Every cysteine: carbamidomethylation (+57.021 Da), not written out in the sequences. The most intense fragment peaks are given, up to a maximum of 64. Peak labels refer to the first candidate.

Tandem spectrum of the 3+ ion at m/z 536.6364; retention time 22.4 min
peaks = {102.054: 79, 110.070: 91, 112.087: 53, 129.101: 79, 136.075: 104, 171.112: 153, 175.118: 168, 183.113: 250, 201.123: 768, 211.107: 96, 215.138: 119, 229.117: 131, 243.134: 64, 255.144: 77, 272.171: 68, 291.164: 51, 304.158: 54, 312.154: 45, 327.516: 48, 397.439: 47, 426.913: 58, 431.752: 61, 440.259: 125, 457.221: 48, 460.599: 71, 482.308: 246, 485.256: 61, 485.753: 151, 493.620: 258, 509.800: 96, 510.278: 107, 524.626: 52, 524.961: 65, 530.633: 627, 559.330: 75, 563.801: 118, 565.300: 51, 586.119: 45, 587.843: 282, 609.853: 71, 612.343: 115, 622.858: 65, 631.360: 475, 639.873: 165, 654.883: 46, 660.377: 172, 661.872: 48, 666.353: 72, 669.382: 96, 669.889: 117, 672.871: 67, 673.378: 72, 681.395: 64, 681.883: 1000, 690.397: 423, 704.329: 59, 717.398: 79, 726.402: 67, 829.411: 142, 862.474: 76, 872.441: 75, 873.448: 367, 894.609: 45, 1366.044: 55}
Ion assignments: a1 102.054; Imm-R-NH3 112.087; y1 175.118; a2 201.123; b2-H2O 211.107; b2 229.117; y2-NH3 255.144; y2 272.171; b3-H2O 312.154; y8-NH3 2+ 431.752; y8 2+ 440.259; y13 3+ 460.599; y4 482.308; b10 2+ 485.753; y14 3+ 493.620; y9-NH3 2+ 509.800; prec-H2O 3+ 530.633; y10-NH3 2+ 559.330; b11 2+ 563.801; y11-NH3 2+ 587.843; y12-NH3 2+ 631.360; y12 2+ 639.873; y13-H2O 2+ 681.395; y13-NH3 2+ 681.883; y13 2+ 690.397; b14 2+ 717.398
Top hit: EVTSGVRPGSRPLPR (confidence 99%)
PTMs: none; Molecular formula: C68H118N24O21; Calculated monoisotopic mass: 1606.8903 Da; Mass error: -1.8 ppm; Share of listed intensity explained: 63%; Precursor neutral mass: 1606.887 Da

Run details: The sample: run type: standard. Fragmentation: HCD. Origin: chemical peptide synthesis.